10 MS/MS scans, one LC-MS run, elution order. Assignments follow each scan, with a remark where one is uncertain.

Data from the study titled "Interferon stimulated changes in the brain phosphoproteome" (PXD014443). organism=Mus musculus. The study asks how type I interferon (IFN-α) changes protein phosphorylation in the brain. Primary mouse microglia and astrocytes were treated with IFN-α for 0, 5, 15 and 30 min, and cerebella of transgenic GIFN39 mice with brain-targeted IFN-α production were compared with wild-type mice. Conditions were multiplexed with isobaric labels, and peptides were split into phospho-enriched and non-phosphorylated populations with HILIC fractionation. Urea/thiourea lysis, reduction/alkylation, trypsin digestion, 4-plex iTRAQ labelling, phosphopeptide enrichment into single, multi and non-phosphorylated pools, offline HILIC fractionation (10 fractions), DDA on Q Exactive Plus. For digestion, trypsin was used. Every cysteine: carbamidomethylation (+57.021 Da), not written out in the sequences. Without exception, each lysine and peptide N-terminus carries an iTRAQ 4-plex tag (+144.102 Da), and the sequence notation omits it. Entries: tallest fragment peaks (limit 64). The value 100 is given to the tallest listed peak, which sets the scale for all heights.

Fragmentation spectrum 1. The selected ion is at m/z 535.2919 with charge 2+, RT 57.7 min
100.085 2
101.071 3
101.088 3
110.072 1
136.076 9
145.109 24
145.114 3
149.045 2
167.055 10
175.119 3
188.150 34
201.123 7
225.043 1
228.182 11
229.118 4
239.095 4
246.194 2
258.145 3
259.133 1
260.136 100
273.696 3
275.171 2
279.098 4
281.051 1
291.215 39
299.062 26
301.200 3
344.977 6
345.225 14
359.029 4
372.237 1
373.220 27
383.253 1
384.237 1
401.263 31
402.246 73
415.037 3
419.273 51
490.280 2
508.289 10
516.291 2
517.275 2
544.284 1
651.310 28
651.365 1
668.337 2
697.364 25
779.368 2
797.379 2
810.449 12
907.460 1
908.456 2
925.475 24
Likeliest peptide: unassigned

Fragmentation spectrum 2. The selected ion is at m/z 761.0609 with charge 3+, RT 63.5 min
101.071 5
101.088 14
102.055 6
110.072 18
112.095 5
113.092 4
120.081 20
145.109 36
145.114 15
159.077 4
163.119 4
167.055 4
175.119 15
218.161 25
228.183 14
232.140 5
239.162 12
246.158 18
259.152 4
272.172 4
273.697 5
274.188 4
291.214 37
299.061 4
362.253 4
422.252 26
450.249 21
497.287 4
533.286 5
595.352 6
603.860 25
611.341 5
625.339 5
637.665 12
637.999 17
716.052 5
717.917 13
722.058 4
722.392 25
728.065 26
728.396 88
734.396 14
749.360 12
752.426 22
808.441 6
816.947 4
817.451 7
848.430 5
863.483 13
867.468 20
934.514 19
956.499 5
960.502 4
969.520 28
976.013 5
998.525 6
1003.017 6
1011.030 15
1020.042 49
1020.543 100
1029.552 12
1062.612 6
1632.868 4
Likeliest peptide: TGFTES(+79.97)VEKATNSNRK (firm)
Calculated monoisotopic mass: 2280.1477 Da
Bond coverage: 7 of 15
Residues the ladder does not order: G2-F3, T4-S6, V7-E8, T11-R15
Peak annotations: immonium E = 102.055; immonium F = 120.081; tag ion = 145.109; a1 = 218.161; b1 = 246.158; y1-NH3 = 274.188; y1 = 291.214; a3 = 422.252; b3 = 450.249; b4-H2O = 533.286; y8-NH3^2 = 595.352; y8^2 = 603.860; b9-H3PO4^2 = 625.339; y10^2 = 717.917; prec-H3PO4^3 = 728.396; b6-H3PO4 = 749.360; y11-H3PO4^2 = 752.426; y12-H3PO4^2 = 816.947; y12-H3PO4^2 M+1 = 817.451; b7-H3PO4 = 848.430; y6 = 863.483; y13-H3PO4^2 = 867.468; y7 = 934.514; y15-H3PO4^2 = 969.520; y12-H3PO4 = 1632.868

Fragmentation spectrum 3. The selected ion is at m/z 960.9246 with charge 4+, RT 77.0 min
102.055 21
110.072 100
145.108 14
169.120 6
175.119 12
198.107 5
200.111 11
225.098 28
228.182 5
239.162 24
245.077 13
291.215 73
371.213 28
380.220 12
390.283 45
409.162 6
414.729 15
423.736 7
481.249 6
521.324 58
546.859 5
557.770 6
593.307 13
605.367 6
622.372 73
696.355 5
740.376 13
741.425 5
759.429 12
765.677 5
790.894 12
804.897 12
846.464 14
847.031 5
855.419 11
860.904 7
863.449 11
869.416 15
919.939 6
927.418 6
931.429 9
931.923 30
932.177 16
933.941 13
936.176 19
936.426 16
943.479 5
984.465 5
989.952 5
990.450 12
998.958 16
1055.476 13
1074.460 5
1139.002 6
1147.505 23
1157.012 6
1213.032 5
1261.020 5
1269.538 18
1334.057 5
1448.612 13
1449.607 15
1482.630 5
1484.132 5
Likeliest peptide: no confident match

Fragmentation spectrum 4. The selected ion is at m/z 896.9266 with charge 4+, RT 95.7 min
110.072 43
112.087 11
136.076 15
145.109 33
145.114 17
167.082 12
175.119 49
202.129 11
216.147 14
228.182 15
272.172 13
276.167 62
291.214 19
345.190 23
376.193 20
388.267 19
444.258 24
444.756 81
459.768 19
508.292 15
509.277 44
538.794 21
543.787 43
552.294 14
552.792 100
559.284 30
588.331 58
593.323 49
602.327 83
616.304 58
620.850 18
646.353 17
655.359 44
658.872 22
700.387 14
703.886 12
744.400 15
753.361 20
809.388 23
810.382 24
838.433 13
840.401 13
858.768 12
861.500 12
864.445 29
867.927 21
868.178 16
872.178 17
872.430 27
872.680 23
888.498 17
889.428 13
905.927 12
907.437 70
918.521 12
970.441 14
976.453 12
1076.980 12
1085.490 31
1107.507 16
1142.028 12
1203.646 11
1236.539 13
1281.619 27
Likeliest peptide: unassigned

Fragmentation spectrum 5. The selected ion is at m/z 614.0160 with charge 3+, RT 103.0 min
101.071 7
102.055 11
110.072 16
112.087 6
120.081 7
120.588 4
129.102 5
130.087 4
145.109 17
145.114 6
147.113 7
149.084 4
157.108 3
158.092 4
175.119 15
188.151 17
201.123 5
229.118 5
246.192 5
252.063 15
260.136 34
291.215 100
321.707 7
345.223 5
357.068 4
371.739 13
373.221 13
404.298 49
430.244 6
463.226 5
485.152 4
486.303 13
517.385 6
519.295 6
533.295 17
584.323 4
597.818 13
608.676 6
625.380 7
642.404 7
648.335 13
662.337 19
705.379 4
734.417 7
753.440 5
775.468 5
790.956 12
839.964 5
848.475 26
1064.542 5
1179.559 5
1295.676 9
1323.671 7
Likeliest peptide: NNFAAEMEKLIK (fair)
Peak annotations: immonium E = 102.055; immonium F = 120.081; tag ion = 145.109; y1 = 291.215; y2 = 404.298; y3 = 517.385; y8^2 = 625.380; b5 = 662.337; y10^2 = 734.417; b9 = 1323.671

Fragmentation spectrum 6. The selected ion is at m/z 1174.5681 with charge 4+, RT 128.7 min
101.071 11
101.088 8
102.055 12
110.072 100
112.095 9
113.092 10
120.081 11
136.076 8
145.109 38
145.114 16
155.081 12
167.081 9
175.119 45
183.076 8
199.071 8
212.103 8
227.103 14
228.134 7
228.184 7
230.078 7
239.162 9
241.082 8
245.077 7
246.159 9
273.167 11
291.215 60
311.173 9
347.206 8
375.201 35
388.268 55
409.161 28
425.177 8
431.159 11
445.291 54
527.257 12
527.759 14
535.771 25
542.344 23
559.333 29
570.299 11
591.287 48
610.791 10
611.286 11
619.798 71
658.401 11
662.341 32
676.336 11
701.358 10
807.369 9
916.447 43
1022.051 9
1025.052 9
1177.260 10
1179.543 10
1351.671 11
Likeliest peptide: unknown

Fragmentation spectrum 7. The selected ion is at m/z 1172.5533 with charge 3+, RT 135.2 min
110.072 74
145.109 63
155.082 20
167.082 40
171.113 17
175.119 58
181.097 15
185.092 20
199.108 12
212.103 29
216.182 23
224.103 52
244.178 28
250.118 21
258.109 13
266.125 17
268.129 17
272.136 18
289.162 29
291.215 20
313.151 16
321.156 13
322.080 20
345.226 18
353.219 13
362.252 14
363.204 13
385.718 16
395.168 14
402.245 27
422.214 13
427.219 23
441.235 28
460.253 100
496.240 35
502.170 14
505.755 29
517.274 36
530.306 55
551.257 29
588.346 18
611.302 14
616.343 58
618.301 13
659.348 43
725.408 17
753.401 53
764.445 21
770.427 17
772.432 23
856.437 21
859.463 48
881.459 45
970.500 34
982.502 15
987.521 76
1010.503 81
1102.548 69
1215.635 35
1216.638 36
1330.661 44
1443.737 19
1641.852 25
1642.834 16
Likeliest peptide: not identified

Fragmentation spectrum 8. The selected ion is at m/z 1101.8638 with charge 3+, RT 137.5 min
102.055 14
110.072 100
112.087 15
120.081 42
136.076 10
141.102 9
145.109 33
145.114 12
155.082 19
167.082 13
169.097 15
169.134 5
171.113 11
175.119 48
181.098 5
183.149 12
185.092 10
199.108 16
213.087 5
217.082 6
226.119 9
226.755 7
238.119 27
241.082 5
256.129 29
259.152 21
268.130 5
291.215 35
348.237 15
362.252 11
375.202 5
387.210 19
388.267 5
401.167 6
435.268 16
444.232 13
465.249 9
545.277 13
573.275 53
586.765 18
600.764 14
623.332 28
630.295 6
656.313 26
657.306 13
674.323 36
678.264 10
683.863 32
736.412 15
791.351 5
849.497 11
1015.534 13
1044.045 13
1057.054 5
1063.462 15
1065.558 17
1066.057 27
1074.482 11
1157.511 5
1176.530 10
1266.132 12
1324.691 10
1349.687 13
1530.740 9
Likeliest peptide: none found

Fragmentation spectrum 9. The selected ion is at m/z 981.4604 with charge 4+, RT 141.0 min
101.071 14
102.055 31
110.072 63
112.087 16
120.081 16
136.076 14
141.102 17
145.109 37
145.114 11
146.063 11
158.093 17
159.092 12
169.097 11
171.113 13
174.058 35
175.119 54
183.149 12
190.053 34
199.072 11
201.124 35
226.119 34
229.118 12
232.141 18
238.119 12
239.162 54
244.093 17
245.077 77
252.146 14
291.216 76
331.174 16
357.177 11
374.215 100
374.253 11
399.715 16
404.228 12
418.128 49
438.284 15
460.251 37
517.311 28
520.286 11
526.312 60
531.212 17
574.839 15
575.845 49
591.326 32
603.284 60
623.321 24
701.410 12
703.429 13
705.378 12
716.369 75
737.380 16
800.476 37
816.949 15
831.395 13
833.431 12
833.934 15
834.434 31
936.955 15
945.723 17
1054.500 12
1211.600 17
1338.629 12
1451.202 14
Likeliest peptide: no confident match

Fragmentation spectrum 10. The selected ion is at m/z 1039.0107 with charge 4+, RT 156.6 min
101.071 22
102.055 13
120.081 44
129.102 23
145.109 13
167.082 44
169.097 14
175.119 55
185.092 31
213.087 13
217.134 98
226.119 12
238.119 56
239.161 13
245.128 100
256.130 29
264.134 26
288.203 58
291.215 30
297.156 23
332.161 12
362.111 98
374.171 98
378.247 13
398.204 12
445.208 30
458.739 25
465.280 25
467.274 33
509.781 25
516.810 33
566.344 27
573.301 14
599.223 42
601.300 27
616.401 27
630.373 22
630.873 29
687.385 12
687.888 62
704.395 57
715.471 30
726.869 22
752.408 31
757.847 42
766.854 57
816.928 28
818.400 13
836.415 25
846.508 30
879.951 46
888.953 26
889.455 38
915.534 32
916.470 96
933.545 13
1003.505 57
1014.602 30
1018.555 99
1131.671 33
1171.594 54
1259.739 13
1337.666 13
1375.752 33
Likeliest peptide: none found